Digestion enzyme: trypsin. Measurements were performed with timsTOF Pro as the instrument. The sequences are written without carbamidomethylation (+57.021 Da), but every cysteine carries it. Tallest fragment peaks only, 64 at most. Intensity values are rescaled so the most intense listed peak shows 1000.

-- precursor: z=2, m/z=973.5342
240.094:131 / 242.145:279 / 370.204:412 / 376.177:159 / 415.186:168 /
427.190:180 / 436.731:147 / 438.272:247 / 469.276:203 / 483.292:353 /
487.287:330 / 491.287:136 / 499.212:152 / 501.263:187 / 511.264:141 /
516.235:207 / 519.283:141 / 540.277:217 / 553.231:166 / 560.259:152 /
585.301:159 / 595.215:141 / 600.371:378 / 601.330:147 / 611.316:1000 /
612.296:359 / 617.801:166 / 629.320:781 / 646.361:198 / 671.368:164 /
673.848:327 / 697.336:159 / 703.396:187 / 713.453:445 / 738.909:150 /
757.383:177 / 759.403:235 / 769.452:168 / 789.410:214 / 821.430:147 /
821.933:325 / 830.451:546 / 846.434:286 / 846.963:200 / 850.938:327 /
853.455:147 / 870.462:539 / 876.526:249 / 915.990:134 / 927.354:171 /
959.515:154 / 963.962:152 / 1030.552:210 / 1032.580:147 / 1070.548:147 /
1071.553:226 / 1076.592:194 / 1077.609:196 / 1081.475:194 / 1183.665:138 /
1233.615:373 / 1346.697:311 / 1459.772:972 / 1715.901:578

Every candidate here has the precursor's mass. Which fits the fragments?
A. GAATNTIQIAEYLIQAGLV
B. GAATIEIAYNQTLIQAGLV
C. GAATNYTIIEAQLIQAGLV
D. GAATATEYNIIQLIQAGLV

Answer: A (GAATNTIQIAEYLIQAGLV). Count of matched b and y ions: 15 for A, 7 for B, 8 for C and 7 for D.

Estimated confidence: firm
Annotation:
ion	m/z
b5	415.186
y5	487.287
b6-NH3	499.212
b6	516.235
int. EYLI	519.283
y6	600.371
a7	601.330
b7-H2O	611.316
b7-NH3	612.296
b7	629.320
y7	713.453
b8	757.383
b9-NH3	853.455
b9	870.462
y8	876.526
b11	1070.548
y10	1076.592
b12	1233.615
b13	1346.697
b14	1459.772
b17	1715.901